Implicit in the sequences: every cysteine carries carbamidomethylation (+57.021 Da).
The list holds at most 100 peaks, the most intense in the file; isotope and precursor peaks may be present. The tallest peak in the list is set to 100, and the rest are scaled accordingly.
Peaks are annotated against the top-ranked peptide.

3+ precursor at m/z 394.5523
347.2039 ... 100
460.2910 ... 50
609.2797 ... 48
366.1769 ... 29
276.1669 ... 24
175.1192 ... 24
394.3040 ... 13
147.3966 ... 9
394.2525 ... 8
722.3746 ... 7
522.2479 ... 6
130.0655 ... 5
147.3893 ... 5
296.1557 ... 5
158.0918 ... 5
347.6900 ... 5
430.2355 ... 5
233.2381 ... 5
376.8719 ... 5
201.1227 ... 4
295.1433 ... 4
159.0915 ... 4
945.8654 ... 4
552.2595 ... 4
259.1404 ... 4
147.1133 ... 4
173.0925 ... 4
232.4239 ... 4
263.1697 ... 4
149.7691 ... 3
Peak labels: 175.1192: y1 | 276.1669: y2 | 347.2039: y3 | 460.2910: y4 | 366.1769: b3 | 552.2595: b4 | 609.2797: b5 | 158.0918: y1-NH3 | 259.1404: y2-NH3 | 201.1227: a2 | 173.0925: internal-AT | 159.0915: Imm-W
Assignment: DLHWGLLATR (99%)
Precursor mass error: -0.2 ppm; Explained intensity: 75%; Bonds covered: 7 of 9; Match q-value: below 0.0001; Order not fixed by the main ion series: D1-H3

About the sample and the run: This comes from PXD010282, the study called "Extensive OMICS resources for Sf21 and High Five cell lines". Species listed for the study: Spodoptera frugiperda and Trichoplusia ni. Digestion was done with trypsin. Note that fragments of known charge are reported as if singly charged.